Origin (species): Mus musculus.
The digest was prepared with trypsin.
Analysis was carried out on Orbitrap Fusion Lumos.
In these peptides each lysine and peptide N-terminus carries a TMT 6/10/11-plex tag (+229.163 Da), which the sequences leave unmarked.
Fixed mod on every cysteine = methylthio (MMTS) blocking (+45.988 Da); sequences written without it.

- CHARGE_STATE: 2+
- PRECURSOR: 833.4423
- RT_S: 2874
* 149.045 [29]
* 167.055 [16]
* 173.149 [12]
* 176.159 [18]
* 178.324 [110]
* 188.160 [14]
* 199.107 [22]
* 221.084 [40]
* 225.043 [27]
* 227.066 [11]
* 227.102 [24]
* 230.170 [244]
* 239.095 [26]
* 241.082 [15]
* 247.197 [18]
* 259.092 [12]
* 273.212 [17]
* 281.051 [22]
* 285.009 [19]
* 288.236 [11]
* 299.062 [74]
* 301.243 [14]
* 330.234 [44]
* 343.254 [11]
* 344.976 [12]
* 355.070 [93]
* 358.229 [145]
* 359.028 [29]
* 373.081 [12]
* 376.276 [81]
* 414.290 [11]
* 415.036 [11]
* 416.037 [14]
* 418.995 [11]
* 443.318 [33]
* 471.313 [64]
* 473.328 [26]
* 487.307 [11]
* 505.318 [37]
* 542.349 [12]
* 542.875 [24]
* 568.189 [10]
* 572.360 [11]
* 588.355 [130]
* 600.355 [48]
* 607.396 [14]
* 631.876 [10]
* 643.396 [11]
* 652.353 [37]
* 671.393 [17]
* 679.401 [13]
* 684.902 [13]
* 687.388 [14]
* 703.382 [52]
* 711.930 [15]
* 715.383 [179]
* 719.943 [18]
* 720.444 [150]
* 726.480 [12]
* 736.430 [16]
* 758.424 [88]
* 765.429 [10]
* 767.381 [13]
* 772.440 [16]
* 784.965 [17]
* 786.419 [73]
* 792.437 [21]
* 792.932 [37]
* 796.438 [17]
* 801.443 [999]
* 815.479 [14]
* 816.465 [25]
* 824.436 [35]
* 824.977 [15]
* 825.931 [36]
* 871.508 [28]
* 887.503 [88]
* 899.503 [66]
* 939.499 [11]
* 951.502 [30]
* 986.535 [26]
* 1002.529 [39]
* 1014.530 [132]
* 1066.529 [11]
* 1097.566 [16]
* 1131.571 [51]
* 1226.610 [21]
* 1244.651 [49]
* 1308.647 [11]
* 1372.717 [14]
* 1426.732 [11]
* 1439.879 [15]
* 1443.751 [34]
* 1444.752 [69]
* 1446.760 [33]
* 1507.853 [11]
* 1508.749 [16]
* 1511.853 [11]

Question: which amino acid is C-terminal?
It is lysine (K).

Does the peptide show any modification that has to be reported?
Yes, the peptide has deamidation on Q3 and oxidation on M8.

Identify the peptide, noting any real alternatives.
QIQ[+0.9840]DAIDM[+15.9949]EK (99%)

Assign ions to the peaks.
[(230.170, "intact tag"), (330.234, "a1"), (358.229, "b1"), (376.276, "y1"), (443.318, "a2"), (471.313, "b2"), (487.307, "y2-H2O"), (505.318, "y2"), (572.360, "a3"), (588.355, "y3-CH4SO"), (600.355, "b3"), (652.353, "y3"), (687.388, "a4"), (703.382, "y4-CH4SO"), (715.383, "b4"), (758.424, "a5"), (767.381, "y4"), (786.419, "b5"), (801.443, "prec-CH4SO^2+"), (816.465, "y5-CH4SO"), (824.436, "prec-H2O^2+"), (871.508, "a6"), (887.503, "y6-CH4SO"), (899.503, "b6"), (951.502, "y6"), (986.535, "a7"), (1002.529, "y7-CH4SO"), (1014.530, "b7"), (1066.529, "y7"), (1097.566, "b8-CH4SO"), (1131.571, "y8-CH4SO"), (1226.610, "b9-CH4SO"), (1244.651, "y9-CH4SO"), (1308.647, "y9")]

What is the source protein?
ATP synthase peripheral stalk subunit b, mitochondrial (Atp5pb, Q9CQQ7), residues 145 to 154.